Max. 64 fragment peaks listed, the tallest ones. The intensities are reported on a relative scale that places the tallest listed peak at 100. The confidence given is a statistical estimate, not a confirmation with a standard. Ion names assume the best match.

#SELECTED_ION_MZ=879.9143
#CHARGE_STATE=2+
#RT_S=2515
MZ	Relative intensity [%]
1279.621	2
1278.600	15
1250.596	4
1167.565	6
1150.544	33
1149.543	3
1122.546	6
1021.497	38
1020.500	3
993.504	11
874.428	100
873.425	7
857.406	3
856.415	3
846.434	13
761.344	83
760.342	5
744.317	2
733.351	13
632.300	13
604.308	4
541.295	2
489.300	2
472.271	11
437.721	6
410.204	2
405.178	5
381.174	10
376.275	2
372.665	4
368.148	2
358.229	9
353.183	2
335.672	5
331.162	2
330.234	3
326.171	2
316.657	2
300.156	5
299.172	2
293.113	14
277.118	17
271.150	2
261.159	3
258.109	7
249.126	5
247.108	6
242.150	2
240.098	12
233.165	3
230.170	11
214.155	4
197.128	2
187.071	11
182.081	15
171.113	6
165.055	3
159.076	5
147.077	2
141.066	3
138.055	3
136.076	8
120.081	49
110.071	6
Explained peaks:
ion	m/z
y1 +Y	182.081
y3 +GE	368.148
b1 +(+229.16)-Q	358.229
b2 +N	472.271
b3 +C(+57.02)	632.300
b4 +E	761.344
b5 +L	874.428
b6 +F	1021.497
b7 +E	1150.544
b8 +Q	1278.600
y2-H2O	293.113
b4-NH3	744.317
b5-H2O	856.415
b5-NH3	857.406
a1	330.234
a3	604.308
a4	733.351
a5	846.434
a6	993.504
a7	1122.546
a8	1250.596
internal GE-CO	159.076
internal LG	171.113
internal GE	187.071
internal QL-CO	214.155
internal LF-CO	233.165
internal EQ-H2O	240.098
internal QL	242.150
internal EQ	258.109
internal LF	261.159
internal FE	277.118
internal QLG	299.172
internal LGE	300.156
internal FEQ	405.178
immonium F	120.081
immonium Y	136.076
whole tag	230.170
Peptide: (+229.16)-QNC(+57.02)ELFEQLGEY
How sure: 99%
Theoretical neutral mass: 1757.8133 Da
Precursor error: +0.4 ppm
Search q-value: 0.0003
Taxon: Homo sapiens

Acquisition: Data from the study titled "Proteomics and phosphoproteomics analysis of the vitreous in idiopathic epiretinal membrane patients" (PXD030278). Organism(s): Homo sapiens. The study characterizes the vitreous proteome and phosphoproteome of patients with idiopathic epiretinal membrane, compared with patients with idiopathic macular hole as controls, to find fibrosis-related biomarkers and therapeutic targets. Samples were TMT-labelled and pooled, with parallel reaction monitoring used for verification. Sample details: material: vitreous humor. Protease used: trypsin. The instrument in this experiment was Orbitrap Exploris 480; ions were fragmented by HCD.